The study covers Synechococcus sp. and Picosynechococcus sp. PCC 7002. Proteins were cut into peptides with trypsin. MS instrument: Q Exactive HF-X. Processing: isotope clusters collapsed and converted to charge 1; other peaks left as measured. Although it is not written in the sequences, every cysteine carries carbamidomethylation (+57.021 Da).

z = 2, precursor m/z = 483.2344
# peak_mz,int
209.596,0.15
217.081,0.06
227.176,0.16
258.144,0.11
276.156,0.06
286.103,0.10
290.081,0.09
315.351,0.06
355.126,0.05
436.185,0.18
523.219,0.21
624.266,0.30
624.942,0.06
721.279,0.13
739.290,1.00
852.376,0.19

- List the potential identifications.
  LLDTSCEK
P(correct): 0.99
Not ruled out: none close

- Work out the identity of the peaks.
  276.156 (y2), 436.185 (y3), 523.219 (y4), 624.266 (y5), 739.290 (y6), 852.376 (y7), 227.176 (b2), 258.144 (y2-H2O), 721.279 (y6-H2O), 217.081 (internal-DT), 290.081 (internal-CE)

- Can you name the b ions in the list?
  b2.

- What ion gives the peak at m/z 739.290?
  That's y6 at m/z 739.290, in other words the last 6 residues (DTSCEK), charge 1+.

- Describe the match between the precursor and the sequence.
  Against the calculated m/z of 483.2341, the error is +0.7 ppm.

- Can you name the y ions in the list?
  y2, y3, y4, y5, y6 and y7.